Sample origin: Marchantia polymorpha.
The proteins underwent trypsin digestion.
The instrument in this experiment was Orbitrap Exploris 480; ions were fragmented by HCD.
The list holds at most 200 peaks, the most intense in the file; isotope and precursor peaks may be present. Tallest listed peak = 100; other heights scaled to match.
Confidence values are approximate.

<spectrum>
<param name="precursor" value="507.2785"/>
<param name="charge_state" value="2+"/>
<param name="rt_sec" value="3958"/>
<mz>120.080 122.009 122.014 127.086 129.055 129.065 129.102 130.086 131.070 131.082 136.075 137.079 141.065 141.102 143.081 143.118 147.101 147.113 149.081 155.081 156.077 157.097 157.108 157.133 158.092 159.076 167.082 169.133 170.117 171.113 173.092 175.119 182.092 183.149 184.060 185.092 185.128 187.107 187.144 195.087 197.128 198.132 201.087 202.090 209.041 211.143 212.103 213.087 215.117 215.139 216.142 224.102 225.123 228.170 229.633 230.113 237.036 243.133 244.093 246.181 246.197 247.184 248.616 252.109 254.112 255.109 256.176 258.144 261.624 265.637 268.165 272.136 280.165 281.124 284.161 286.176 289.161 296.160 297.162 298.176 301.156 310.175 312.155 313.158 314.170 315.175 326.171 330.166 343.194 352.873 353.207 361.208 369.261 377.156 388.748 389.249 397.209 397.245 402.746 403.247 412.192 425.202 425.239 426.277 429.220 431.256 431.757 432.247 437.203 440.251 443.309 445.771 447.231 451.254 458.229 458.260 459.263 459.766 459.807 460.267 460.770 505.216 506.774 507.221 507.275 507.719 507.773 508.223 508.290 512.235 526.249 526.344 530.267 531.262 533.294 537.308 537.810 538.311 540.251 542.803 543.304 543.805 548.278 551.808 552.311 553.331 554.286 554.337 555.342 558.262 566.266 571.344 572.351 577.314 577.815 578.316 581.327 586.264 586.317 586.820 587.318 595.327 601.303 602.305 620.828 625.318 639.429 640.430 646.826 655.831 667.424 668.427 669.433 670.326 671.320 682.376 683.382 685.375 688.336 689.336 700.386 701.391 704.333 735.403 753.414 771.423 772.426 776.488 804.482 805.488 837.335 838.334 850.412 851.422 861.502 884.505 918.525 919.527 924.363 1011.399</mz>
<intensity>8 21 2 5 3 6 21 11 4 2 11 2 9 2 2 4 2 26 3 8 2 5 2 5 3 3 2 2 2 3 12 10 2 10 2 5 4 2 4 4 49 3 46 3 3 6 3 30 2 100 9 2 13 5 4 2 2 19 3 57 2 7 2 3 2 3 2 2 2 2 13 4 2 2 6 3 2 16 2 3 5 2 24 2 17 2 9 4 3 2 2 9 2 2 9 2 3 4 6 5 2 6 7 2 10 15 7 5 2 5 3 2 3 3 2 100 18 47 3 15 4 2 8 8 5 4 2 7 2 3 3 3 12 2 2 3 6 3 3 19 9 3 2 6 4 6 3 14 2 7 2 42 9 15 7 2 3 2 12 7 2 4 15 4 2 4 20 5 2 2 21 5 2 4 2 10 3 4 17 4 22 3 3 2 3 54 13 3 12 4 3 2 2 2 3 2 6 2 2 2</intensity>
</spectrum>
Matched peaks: y1+ +K at 147.113, y2+ +V at 246.181, y3+ +D at 361.208, y4+ +P at 458.260, y4++ at 229.633, y5+ +L at 571.344, y5++ at 286.176, y6+ +E at 700.386, y7+ +A at 771.423, y8+ +L at 884.505, b2+ +EL at 243.133, b3+ +A at 314.170, y1-H2O+ at 129.102, y1-NH3+ at 130.086, y2-H2O+ at 228.170, y3-H2O+ at 343.194, y4-H2O+ at 440.251, y5-H2O+ at 553.331, y6-H2O+ at 682.376, y7-H2O+ at 753.414, b2-H2O+ at 225.123, b3-H2O+ at 296.160, b4-H2O+ at 425.202, a2+ at 215.139, parent++ at 507.275, internal LA-CO at 157.133, internal AE-CO at 173.092, internal LP-CO at 183.149, internal PD-CO at 185.092, internal LA at 185.128, internal AE at 201.087, internal LP at 211.143, internal PD at 213.087, internal PDV at 312.155, internal LPD at 326.171, internal LPDV at 425.239, internal AE isotope at 202.090, a2+ isotope at 216.142, y2+ isotope at 247.184, b3-H2O+ isotope at 297.162, internal PDV isotope at 313.158, b3+ isotope at 315.175, y4+ isotope at 459.263, parent++ isotope at 507.773, y5+ isotope at 572.351, y6-H2O+ isotope at 683.382, y6+ isotope at 701.391, y7+ isotope at 772.426
Top hit: ELAELPDVK
P(correct): 99%
Modifications: none
Error: -1.6 ppm
Matched intensity: 50%
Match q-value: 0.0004
Source protein: Adenosine kinase (AXG93_48s1130, A0A176VX86)
Residues: 57-65
Taxon: Marchantia polymorpha
Neutral mass: 1012.542 Da